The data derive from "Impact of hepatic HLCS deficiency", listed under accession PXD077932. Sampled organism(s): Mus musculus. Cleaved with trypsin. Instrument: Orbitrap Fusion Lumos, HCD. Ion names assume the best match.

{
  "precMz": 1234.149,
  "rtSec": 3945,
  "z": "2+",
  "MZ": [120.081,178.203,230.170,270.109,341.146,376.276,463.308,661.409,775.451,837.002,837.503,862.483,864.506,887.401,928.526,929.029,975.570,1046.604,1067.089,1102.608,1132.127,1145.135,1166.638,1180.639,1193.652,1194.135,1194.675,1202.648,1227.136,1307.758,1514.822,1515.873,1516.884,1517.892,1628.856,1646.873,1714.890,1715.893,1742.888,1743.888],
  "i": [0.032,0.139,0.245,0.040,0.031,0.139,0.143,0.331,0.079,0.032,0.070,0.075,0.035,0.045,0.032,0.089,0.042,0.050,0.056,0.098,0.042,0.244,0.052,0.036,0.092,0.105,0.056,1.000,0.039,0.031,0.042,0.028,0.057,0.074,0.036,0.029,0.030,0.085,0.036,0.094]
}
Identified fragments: 120.081 imm(F) | 230.170 tag ion | 270.109 b3-CH4SO | 341.146 b4-CH4SO | 376.276 y1 | 463.308 y2 | 661.409 y4 | 775.451 y5 | 837.002 y13++ | 862.483 y6 | 887.401 b8-CH4SO | 975.570 y7 | 1046.604 y8 | 1516.884 y12 | 1517.892 y12 isotope | 1742.888 b16-CH4SO
Possible identities:
  DM[+15.9949]AAFNERPIIFALSNPTSK[+229.1629]: firm, 99%
PTMs: oxidation on M2 and a TMT 6/10/11-plex tag on K20
Chemical formula: C107[13C]4H176N27[15N]O33S
Matched intensity: 36%
Protein: NADP-dependent malic enzyme (Me1, P06801)
Residues: 393-412
Precursor neutral mass: 2466.283 Da
Order not fixed by the main ion series: D1-E7, P9-F12, P17-T18